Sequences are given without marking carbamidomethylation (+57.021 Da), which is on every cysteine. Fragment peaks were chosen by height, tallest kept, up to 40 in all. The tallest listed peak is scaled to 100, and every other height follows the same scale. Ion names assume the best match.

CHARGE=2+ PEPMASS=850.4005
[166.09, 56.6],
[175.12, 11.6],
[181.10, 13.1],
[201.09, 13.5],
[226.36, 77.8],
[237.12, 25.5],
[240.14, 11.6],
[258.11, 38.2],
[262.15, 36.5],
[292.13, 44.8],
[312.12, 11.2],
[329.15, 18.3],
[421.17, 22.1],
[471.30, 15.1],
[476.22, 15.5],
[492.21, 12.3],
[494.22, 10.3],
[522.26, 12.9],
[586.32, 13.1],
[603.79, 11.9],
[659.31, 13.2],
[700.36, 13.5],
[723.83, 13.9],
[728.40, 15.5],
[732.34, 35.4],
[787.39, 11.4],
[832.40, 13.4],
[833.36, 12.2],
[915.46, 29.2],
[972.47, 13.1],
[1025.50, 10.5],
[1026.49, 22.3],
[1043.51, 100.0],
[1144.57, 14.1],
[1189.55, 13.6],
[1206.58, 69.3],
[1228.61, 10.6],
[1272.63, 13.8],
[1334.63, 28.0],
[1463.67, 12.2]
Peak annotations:
166.09  y1 +F
237.12  y2 +A
494.22  y4 +QE
471.30  b4
586.32  b5 +D
700.36  b6 +N
787.39  b7 +S
915.46  b8 +Q
972.47  b9 +G
1043.51  b10 +A
522.26  b10++
1206.58  b11 +Y
603.79  b11++
1334.63  b12 +Q
1463.67  b13 +E
732.34  b13++
476.22  y4-H2O
240.14  b2-NH3
1025.50  b10-H2O
1026.49  b10-NH3
1189.55  b11-NH3
659.31  b12-NH3++
723.83  b13-NH3++
201.09  internal-EA
258.11  internal-QE
292.13  internal-YQ
329.15  internal-QEA
421.17  internal-YQE
492.21  internal-AYQE
Sequence: KQTIDNSQGAYQEAF
How sure: 99%
Modified residues: none
Elemental formula: C73H110N20O27
Precursor mass error: +0.9 ppm
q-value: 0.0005
Stretches of unproven order: K1-I4

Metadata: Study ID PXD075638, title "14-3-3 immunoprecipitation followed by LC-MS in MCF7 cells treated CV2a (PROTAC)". The specimen is from Homo sapiens. Enzyme: trypsin. Run on Orbitrap Exploris 480, fragmented with HCD.